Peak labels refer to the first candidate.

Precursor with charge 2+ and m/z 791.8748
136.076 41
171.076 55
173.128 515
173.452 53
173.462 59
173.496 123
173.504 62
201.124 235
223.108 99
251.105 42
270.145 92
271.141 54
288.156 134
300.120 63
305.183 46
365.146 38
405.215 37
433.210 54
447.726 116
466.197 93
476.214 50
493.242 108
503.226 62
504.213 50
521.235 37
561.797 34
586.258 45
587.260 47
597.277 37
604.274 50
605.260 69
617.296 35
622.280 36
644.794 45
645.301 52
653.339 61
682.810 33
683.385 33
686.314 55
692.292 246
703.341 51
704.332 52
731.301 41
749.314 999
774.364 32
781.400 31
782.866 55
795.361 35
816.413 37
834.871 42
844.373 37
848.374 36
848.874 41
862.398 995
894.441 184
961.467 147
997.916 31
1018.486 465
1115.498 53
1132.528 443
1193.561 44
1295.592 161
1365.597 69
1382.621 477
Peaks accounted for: 749.314 -> y7+, 862.398 -> y8+, 173.128 -> a2+, 1382.621 -> y13+, 1018.486 -> y10+, 1132.528 -> y11+, 692.292 -> y6+, 201.124 -> b2+, 1295.592 -> y12+, 961.467 -> y9+, 288.156 -> b3+, 223.108 -> internal SY-CO, 466.197 -> y4+, 270.145 -> b3-H2O+, 1365.597 -> y13-NH3+, 605.260 -> b6-NH3+, 782.866 -> prec-H2O++, 433.210 -> b4-H2O+, 271.141 -> internal NGV, 1115.498 -> y11-NH3+, 704.332 -> b7-NH3+, 703.341 -> b7-H2O+, 604.274 -> b6-H2O+, 305.183 -> y3+, 251.105 -> internal SY, 136.076 -> immonium Y, 731.301 -> y7-H2O+, 365.146 -> internal SYN, 622.280 -> b6+, 682.810 -> y13-H2O++
Best match: TVSYNGVLGPEC(cm)GTK (99%)
Modifications: carboxymethylation on C12 | Theoretical neutral mass: 1581.7345 Da | Precursor error: +0.4 ppm | Neutral mass: 1581.735 Da | Order taken from the database: T1-V2, P10-E11, G13-K15

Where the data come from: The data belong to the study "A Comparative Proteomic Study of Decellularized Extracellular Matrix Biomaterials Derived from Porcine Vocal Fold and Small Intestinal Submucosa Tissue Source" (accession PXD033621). This sample is of Sus scrofa origin. The sample: material: vocal fold; treatment: decellularized. The peptides result from digestion with trypsin. Tandem mass spectra were obtained on Orbitrap Fusion.